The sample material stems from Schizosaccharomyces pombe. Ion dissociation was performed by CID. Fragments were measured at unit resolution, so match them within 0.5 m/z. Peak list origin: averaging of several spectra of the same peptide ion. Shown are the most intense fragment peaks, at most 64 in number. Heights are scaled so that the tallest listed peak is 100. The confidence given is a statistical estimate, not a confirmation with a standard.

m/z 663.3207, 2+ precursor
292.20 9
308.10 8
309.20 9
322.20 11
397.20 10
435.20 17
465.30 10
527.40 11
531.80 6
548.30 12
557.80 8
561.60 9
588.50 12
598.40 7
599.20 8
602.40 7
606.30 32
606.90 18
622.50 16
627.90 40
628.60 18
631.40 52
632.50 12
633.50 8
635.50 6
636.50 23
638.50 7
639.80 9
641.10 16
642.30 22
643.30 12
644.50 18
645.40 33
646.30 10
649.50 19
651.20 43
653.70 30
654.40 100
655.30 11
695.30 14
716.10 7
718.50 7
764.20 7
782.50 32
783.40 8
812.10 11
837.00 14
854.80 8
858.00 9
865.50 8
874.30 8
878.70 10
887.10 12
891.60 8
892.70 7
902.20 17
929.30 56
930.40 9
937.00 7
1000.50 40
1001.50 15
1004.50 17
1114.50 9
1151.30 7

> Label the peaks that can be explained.
- b3-18, 308.10
- b3-17, 309.20
- y2, 322.20
- b4, 397.20
- y3, 435.20
- y7^2, 465.30
- y4, 548.30
- y9^2, 557.80
- y10^2, 606.30
- b6, 631.40
- b6 isotope, 632.50
- parent-18^2, 654.40
- y5, 695.30
- y6-18, 764.20
- y6, 782.50
- y6 isotope, 783.40
- b8-17, 874.30
- b8, 891.60
- y7, 929.30
- y7 isotope, 930.40
- y8, 1000.50
- y8 isotope, 1001.50
- b9, 1004.50
- y9, 1114.50
- b10, 1151.30

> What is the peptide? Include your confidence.
NPNAFSM(ox)LLM(ox)R, 99%

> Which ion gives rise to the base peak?
It is parent-18^2 at m/z 654.40: the whole peptide after loss of water.

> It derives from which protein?
Protein arginine N-methyltransferase skb1 (skb1, P78963), residues 361 to 371.

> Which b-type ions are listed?
b4, b6, b8, b9 and b10.